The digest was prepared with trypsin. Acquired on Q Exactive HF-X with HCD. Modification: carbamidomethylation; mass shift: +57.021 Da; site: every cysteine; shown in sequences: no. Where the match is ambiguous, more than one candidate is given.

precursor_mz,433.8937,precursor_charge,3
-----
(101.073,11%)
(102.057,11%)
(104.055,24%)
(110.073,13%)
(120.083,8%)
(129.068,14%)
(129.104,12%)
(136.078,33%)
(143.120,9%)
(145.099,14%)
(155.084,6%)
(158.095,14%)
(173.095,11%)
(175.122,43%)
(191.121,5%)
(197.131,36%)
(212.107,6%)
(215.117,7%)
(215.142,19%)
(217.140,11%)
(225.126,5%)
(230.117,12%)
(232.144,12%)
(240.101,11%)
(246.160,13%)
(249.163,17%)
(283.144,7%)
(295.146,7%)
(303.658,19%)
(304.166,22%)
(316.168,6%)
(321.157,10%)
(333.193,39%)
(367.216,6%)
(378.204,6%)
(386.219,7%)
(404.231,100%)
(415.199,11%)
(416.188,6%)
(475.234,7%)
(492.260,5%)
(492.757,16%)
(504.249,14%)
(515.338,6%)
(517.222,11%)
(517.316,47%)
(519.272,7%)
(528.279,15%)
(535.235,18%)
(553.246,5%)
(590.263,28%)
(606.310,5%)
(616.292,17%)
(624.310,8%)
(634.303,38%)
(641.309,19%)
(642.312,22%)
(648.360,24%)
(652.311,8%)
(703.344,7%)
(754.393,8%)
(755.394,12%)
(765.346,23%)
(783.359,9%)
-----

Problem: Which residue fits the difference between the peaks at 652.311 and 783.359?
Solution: Subtraction gives 131.048, which matches the residue mass of methionine (M) (131.040).

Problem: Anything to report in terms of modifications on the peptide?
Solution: No, none.

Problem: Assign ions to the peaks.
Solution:
  175.122 y1
  232.144 y2
  333.193 y3
  404.231 y4
  517.316 y5
  648.360 y6
  553.246 b5
  652.311 b6
  783.359 b7
  158.095 y1-NH3
  215.117 y2-NH3
  386.219 y4-H2O
  316.168 y6-NH3++
  240.101 b2-H2O
  535.235 b5-H2O
  634.303 b6-H2O
  765.346 b7-H2O
  475.234 b9-H2O++
  102.057 a1
  230.117 a2
  145.099 int AT-CO
  155.084 int AT-H2O
  173.095 int AT
  101.073 immonium Q
  104.055 immonium M
  110.073 immonium H

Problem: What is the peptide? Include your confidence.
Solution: EQGHTVMIATGR
Match confidence: firm
Lower-ranked matches: none

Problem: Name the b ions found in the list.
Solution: b5, b6 and b7.

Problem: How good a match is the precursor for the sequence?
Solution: The computed m/z is 433.8873; the error is therefore +14.7 ppm.

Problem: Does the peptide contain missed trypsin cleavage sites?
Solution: The peptide contains none.